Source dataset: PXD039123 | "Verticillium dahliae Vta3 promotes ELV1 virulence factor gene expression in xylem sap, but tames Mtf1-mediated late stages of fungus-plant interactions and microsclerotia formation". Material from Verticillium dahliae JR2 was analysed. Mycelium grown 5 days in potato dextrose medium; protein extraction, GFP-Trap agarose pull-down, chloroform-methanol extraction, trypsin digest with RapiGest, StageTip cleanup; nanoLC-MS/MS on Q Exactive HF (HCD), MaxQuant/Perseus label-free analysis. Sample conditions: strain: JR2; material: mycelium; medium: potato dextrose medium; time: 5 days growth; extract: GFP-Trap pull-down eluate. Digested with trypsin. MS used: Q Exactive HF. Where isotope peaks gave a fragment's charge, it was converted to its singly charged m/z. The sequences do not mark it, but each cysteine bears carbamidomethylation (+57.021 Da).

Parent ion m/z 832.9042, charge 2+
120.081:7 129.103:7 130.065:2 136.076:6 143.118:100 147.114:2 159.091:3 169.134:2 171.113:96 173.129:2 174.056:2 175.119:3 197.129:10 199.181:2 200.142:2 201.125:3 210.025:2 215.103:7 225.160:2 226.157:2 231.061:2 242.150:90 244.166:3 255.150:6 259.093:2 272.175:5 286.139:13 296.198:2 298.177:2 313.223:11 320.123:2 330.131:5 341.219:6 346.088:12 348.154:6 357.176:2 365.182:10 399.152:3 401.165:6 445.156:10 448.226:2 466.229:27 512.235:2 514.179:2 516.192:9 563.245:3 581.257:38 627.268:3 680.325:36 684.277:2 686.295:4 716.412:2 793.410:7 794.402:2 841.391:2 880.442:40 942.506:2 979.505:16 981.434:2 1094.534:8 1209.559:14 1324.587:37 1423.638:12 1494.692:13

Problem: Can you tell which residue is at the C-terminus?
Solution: Lysine [K].

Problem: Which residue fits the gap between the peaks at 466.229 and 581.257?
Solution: Here the gap is 115.028, a match for aspartate (D) with its residue mass of 115.027.

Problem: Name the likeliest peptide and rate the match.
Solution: AVAVDDDVSIVDTW(+31.99)K (prob. 90%)

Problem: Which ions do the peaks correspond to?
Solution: 129.103 is y1-18 | 143.118 is a2 | 147.114 is y1 | 159.091 is imm(W) | 171.113 is b2 | 173.129 is int. SI-28 | 201.125 is int. SI | 215.103 is int. VD | 231.061 is int. DD | 242.150 is b3 | 286.139 is int. AVD | 313.223 is a4 | 320.123 is int. TW(+31.99) | 330.131 is int. VDD | 341.219 is b4 | 346.088 is int. DDD | 348.154 is y2-17 | 365.182 is y2 | 401.165 is int. AVDD | 445.156 is int. VDDD | 466.229 is y3 | 563.245 is y4-18 | 581.257 is y4 | 680.325 is y5 | 686.295 is b7 | 793.410 is y6 | 880.442 is y7 | 979.505 is y8 | 1094.534 is y9 | 1209.559 is y10 | 1324.587 is y11 | 1494.692 is y13

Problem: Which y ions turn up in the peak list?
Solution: y1, y2, y3, y4, y5, y6, y7, y8, y9, y10, y11 and y13.

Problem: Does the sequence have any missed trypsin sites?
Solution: None present.

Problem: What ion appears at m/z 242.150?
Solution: That peak, m/z 242.150, is b3: the first 3 residues (AVA), charge 1+.